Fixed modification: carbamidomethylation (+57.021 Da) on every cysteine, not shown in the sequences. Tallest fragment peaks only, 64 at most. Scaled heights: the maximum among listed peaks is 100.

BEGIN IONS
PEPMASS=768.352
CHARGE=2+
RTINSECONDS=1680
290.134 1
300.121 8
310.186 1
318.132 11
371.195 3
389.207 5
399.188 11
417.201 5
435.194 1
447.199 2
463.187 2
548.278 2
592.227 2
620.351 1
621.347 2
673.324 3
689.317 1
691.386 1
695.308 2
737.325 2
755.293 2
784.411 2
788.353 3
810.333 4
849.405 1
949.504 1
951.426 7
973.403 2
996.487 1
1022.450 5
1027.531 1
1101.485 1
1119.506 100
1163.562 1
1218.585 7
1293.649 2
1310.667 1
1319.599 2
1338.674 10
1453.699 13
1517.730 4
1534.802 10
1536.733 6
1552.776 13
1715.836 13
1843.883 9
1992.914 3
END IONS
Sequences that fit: {"TDTVPAYDFTDYK": "99%"}
Chemical formula: C70H98N14O25
Calculated monoisotopic mass: 1534.6828 Da
Explained intensity: 58%
Bond coverage: 6 of 12
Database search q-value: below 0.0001
Ion assignments: 290.134 (a3) | 300.121 (b3-H2O) | 318.132 (b3) | 389.207 (a4) | 399.188 (b4-H2O) | 417.201 (b4) | 673.324 (y5) | 695.308 (internal PAYDFT) | 788.353 (y6) | 951.426 (y7) | 1022.450 (y8) | 1101.485 (y9-H2O) | 1119.506 (y9) | 1218.585 (y10)

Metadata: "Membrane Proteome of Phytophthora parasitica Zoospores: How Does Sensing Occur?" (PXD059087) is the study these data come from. The sample was sourced from Phytophthora nicotianae. Conditions of this sample: material: zoospore flagella membrane fraction; time: zoospore stage; medium: V8 liquid medium, then 2% water agar for 7 days, zoospores released in water; extract: membrane-enriched (Mem-PER), SDS-PAGE gel band in-gel tryptic digest. Enzyme used for proteolysis: trypsin. Note that the instrument was timsTOF Pro.